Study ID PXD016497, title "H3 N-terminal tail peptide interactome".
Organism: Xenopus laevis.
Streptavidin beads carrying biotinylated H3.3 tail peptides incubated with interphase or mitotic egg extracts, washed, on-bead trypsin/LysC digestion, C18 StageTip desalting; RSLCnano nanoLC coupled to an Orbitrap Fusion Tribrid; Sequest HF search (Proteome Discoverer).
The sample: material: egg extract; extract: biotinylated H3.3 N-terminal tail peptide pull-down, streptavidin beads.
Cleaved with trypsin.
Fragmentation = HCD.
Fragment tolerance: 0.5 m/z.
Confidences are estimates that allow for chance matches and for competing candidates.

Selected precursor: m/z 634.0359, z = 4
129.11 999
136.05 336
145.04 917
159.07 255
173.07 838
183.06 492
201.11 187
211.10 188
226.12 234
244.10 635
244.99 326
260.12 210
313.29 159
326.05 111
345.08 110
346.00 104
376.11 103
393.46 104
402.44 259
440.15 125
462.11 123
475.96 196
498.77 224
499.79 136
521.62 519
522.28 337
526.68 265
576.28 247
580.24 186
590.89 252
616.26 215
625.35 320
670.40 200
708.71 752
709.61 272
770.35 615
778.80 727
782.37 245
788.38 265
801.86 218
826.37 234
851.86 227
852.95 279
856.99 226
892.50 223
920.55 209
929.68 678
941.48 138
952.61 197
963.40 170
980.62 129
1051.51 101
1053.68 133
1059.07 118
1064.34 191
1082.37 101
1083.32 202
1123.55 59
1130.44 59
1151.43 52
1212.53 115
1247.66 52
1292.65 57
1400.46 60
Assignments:
y2 +PK: 244.10
y3 +T: 345.08
y9: 963.40
y10 +T: 1064.34
y17 2+: 929.68
y19 2+ +MK: 1059.07
y20 2+ +E: 1123.55
b2 +TA: 173.07
b15 2+: 851.86
b17 3+ +DG: 625.35
y1-H2O: 129.11
y2-H2O: 226.12
y17-H2O 2+: 920.55
b9-H2O: 941.48
a2: 145.04
a3: 260.12
Suggested sequence: TADEMKPEGPEHFTMDGSDITPK (99%)
PTMs: none; Elemental formula: C107H165N27O40S2; Monoisotopic mass: 2532.1149 Da; Error: -0.1 ppm; Matched intensity: 36%; Backbone bonds with an ion: 10 of 22; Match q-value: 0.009; Residues whose order the peaks leave open: T1-A2, M5-K6, P7-F13, D16-G17, S18-I20, P22-K23